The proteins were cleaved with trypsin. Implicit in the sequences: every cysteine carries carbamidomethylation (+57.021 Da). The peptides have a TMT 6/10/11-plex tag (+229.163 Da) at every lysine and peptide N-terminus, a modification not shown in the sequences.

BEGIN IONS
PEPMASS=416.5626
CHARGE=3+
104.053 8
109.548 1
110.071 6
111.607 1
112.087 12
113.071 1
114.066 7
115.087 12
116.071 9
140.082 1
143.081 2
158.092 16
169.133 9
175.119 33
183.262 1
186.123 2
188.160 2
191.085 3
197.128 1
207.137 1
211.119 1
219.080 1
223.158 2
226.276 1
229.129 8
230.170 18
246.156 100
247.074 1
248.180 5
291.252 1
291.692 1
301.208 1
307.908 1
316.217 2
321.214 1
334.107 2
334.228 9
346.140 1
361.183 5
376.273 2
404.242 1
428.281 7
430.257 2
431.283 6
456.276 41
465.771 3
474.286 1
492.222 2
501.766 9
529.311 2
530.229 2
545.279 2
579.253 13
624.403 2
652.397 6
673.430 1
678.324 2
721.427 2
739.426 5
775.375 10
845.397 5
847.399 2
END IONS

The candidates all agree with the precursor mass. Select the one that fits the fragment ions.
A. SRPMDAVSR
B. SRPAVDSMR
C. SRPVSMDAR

C
Matched fragment ions of the b and y series: 3 for A, 3 for B and 8 for C.

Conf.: very high, 99%
Assignments:
246.16 → y2
456.28 → b2-NH3
175.12 → y1
230.17 → intact tag
158.09 → y1-NH3
579.25 → y5
112.09 → immonium R-NH3
775.38 → y7
501.77 → b7^2
169.13 → internal PV-CO
229.13 → y2-NH3
104.05 → immonium M
652.40 → b4-NH3
739.43 → b5-NH3
361.18 → y3
191.09 → internal SM-CO
334.11 → internal SMD
492.22 → y4
530.23 → internal PVSMD
678.32 → y6
247.07 → internal MD
219.08 → internal SM
197.13 → internal PV